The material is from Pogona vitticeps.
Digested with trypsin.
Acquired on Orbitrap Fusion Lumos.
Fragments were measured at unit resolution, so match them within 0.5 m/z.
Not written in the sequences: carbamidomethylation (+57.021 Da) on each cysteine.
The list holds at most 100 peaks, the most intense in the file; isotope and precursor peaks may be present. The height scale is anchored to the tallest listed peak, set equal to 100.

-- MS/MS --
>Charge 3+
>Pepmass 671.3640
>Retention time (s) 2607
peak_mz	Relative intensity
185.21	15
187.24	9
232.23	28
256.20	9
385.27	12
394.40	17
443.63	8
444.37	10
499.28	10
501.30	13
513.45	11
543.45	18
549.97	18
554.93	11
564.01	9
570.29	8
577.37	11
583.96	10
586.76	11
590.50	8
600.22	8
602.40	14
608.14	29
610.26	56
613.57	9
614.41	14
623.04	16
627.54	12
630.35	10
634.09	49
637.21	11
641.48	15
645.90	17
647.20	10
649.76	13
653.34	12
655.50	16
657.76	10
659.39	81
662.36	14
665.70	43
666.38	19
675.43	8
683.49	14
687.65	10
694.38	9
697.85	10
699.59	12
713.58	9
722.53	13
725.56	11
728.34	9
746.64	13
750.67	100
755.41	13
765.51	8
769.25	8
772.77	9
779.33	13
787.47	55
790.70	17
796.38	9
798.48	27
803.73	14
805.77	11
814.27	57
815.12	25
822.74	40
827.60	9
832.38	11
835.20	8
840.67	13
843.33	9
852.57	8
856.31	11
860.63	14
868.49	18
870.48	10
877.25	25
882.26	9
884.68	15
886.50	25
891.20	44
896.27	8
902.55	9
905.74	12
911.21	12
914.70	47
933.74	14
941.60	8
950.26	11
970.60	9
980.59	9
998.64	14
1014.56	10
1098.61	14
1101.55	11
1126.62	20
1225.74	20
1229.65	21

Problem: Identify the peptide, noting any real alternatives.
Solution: LAAEKGIDLSQVKGTGPDGR (99%)

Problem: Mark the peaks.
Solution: 185.21 b2, 232.23 y2, 256.20 b3, 385.27 b4, 444.37 y4, 501.30 y5, 513.45 b5, 564.01 b11^2, 570.29 b6, 602.40 y6, 608.14 y12^2, 610.26 y18^3, 613.57 b12^2 or b19^3, 634.09 y19^3, 655.50 a7, 659.39 y7, 683.49 b7, 750.67 y15^2, 787.47 y8, 798.48 b8, 814.27 y16^2, 868.49 y9-H2O, 886.50 y9, 891.20 b18^2, 914.70 y18^2, 950.26 y19^2, 980.59 b10-H2O, 998.64 b10, 1014.56 y10, 1101.55 y11, 1126.62 b11, 1225.74 b12

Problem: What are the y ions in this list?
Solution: y2, y4, y5, y6, y7, y8, y9, y10, y11, y12, y15, y16, y18 and y19.

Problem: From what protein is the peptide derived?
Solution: Acetyltransferase component of pyruvate dehydrogenase complex (DLAT, A0ABM5EQH7), residues 361 to 380.